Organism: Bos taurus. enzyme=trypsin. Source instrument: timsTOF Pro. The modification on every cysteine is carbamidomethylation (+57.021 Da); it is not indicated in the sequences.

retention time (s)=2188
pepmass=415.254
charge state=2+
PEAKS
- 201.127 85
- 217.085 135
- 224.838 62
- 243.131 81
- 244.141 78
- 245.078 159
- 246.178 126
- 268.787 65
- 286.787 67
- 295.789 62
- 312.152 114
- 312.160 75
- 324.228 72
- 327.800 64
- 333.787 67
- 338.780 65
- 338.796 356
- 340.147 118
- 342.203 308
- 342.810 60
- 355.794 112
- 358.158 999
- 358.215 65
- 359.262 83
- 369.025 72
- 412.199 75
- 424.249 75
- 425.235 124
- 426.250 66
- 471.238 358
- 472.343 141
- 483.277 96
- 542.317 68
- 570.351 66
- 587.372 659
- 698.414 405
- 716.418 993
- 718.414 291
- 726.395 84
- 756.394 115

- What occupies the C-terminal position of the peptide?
  Lysine, written K.

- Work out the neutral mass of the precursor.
  828.493 Da [(m/z − 1.00728) × 2].

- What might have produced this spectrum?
  1. LEDLIVK [almost certain, 99%]

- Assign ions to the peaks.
  b2 243.131 | y2 246.178 | b3-H2O 340.147 | b3 358.158 | y3 359.262 | b4 471.238 | y4 472.343 | y5-NH3 570.351 | y5 587.372 | y6 716.418

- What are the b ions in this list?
  b2, b3 and b4.

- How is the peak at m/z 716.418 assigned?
  mz=716.418; ion=y6; description=the last 6 residues (EDLIVK), charge 1+

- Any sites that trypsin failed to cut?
  The peptide contains none.